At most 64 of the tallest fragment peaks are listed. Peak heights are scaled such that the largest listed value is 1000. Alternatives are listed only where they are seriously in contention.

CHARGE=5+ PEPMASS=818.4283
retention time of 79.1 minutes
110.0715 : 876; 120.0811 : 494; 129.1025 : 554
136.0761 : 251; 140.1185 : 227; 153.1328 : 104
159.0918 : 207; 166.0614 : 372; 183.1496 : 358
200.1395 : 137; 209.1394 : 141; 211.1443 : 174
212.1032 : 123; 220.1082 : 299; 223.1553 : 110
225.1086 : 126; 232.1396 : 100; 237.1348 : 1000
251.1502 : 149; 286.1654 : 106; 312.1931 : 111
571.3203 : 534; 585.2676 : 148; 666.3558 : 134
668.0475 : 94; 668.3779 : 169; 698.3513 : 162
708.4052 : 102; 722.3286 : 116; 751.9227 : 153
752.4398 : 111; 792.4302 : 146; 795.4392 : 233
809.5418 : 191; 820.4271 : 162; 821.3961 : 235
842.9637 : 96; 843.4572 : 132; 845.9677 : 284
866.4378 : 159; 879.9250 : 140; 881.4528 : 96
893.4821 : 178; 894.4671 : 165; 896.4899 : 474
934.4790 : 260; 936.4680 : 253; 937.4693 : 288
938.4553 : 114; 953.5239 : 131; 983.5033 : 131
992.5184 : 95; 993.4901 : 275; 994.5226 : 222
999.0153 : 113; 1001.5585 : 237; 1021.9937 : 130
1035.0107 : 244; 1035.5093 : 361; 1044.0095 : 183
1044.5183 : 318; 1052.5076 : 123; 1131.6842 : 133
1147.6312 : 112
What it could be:
  VHPDLC(cam)VIWVDAHTDINTPLTTSSGNLHGQPVSFLLK(+6) (confidence 0.90)
PTMs: carbamidomethylation on C6 and a heavy SILAC label on K37 | Molecular formula: C177[13C]6H285N49O55S | Intensity explained: 60% | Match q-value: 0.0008 | Source protein: Arginase-1 (Arg1, Q61176)
Ion assignments:
110.0715 → immonium H
120.0811 → immonium F
153.1328 → y1
159.0918 → immonium W
183.1496 → PL-CO internal
209.1394 → a2
211.1443 → PL internal
223.1553 → LH-CO internal
225.1086 → b4++
237.1348 → b2
251.1502 → LH internal
312.1931 → TPL internal
585.2676 → PDLC(cam)V internal
668.0475 → y19+++
668.3779 → y19+++ isotope
698.3513 → PDLC(cam)VI internal
708.4052 → y13++
722.3286 → b6
751.9227 → y14++
795.4392 → y15++
821.3961 → b7
845.9677 → y16++
879.9250 → b15++
896.4899 → y17++
934.4790 → b8
936.4680 → b16++
993.4901 → b17++
1001.5585 → y19++
1035.0107 → b18-H2O++
1035.5093 → b18-NH3++
1044.0095 → b18++
1044.5183 → b18++ isotope
1131.6842 → y10

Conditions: The sample derives from Mus musculus. The study asks how the mitochondrial enzyme ACSF3 drives daily rhythms of protein lysine malonylation and hepatic metabolism. Livers from control shRNA and Acsf3 knockdown mice were collected around the clock, spiked with a common heavy SILAC liver reference, and malonylated peptides were enriched and quantified. Sample conditions: material: liver; genotype: Acsf3 knockdown (sh-Acsf3); time: 21 hour; extract: anti-malonyl-lysine antibody enrichment; spike-in: heavy SILAC liver reference mix. Peptides were generated by digestion with trypsin. The mass spectrometer used was Orbitrap Exploris 480, with HCD as the fragmentation method.